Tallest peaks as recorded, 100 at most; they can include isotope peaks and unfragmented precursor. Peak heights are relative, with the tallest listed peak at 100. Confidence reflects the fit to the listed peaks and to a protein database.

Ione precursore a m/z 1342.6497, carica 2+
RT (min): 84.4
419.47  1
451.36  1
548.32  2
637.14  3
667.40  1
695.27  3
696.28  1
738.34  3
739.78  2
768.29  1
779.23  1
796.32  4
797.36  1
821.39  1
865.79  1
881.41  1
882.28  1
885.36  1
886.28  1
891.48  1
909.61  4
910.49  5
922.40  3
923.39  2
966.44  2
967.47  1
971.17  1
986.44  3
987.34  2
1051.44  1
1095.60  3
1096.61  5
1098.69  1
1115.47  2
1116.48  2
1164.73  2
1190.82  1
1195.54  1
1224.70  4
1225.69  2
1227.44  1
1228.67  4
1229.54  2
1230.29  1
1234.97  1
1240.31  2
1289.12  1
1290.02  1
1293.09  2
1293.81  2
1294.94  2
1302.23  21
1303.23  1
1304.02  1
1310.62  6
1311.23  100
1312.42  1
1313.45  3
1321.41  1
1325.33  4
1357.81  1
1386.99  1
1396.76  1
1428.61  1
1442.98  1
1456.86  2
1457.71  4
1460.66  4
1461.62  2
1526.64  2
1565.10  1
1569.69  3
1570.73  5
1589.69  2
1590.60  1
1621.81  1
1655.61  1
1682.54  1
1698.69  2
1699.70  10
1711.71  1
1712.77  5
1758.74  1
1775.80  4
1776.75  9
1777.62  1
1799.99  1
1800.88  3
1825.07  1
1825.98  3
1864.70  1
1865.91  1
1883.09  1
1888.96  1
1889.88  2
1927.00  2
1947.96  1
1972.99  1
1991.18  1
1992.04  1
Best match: (+304.21)-NEFTLGEECELETM(+15.99)TGEK(+304.21)
Confidence: 0.99
Alternative assignments: none found
PTMs: a TMTpro tag on the N-terminus, oxidation on M14 and a TMTpro tag on K18; Molecular formula: C101[13C]14H184N22[15N]4O42S2; Precursor mass error: -0.2 ppm; Share of listed intensity explained: 22%; Bond coverage: 11 of 17; Taxon: Mus musculus; Measured neutral mass: 2683.285 Da
What each peak is: 548.32 b2, 637.14 y3, 695.27 b3, 696.28 b3 isotope, 738.34 y4, 796.32 b4, 797.36 b4 isotope, 909.61 b5, 986.44 y6, 987.34 y6 isotope, 1095.60 b7, 1115.47 y7, 1116.48 y7 isotope, 1224.70 b8, 1225.69 b8 isotope, 1228.67 y8, 1229.54 y8 isotope, 1310.62 b9-NH3, 1456.86 b10, 1460.66 y10, 1461.62 y10 isotope, 1569.69 b11, 1698.69 b12, 1775.80 y13

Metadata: Sample source (organism): Mus musculus. Digestion: trypsin. Fragmentation by CID; spectra measured on Orbitrap Eclipse. Low-resolution MS/MS; allow 0.5 m/z on fragment masses.